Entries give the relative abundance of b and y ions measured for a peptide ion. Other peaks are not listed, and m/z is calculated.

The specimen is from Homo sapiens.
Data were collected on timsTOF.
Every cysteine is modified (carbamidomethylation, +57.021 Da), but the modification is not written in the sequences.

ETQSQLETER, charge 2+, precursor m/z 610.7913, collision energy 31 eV
405.2092	100	y3
446.1881	61	b4
534.2518	34	y4
647.3359	71	y5
775.3945	61	y6
862.4265	47	y7
990.4850	26	y8

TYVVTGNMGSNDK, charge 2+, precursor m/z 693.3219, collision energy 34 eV
265.1183	50	b2
364.1867	66	b3
376.1827	36	y3
463.2147	19	y4
463.2551	48	b4
520.2361	100	y5
564.3028	44	b5
621.3243	24	b6
651.2767	38	y6
735.3672	59	b7
765.3196	44	y7
822.3411	84	y8
866.4077	45	b8
923.3887	77	y9
923.4291	35	b9
1010.4612	25	b10
1022.4572	77	y10
1121.5255	38	y11

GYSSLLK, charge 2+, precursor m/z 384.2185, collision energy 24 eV
260.1969	34	y2
308.1241	27	b3
373.2809	30	y3
460.3130	29	y4
547.3450	100	y5
710.4083	31	y6

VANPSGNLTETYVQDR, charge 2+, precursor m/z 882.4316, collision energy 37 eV
285.1557	100	b3
418.2045	92	y3
469.2405	50	b5
517.2729	65	y4
526.2620	64	b6
640.3049	64	b7
753.3890	65	b8
781.3839	65	y6
854.4366	65	b9
983.4792	28	b10
1011.4742	74	y8
1084.5270	48	b11
1238.6012	59	y10
1247.5902	59	b12
1295.6227	13	y11
1346.6587	27	b13
1479.7074	55	y13